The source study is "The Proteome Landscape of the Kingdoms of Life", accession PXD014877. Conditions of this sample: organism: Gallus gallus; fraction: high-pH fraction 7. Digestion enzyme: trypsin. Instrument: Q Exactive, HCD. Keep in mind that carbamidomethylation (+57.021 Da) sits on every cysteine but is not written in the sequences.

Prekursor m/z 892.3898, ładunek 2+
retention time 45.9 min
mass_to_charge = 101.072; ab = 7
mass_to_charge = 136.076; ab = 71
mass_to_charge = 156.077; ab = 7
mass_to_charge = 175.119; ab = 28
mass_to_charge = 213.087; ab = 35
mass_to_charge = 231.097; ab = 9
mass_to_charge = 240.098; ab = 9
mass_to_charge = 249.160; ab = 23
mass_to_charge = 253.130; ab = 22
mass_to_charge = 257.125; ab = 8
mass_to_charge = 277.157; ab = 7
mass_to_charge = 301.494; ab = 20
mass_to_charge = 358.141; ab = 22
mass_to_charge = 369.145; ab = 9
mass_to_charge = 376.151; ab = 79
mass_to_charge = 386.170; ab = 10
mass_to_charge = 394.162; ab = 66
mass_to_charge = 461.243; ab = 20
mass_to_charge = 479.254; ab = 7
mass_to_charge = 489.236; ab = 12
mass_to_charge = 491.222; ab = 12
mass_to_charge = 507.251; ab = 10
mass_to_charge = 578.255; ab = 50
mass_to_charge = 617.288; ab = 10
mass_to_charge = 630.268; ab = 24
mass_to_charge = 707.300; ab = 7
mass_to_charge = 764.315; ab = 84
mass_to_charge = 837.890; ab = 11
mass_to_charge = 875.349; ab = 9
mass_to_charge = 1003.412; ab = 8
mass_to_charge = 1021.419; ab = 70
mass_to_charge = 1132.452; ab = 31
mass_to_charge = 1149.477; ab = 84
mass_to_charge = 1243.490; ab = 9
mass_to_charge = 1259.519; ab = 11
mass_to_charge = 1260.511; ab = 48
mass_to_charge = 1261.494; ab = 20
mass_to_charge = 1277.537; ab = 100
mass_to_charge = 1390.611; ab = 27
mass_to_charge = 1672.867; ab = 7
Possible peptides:
- ETYIQQEQGESSNDR (prob. 99%)
Modified residues: none; Molecular formula: C71H110N22O32; Error: -0.3 ppm; Matched intensity: 86%; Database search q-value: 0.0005; Order not fixed by the main ion series: E1-T2, E7-Q8, S12-D14
Ions assigned:
1277.537: y11
1149.477: y10
764.315: y7
376.151: b3-18
136.076: imm(Y)
1021.419: y9
394.162: b3
578.255: y5
1260.511: y11-17
213.087: b2-18
1132.452: y10-17
175.119: y1
1390.611: y12
630.268: y11-18^2
249.160: int YI-28
489.236: b4-18
491.222: y4
1259.519: y11-18
617.288: b5-18
386.170: int QQE
507.251: b4
875.349: y8-17
231.097: b2
1003.412: y9-18
257.125: int QQ
479.254: a4
101.072: imm(Q)
707.300: y6
277.157: int YI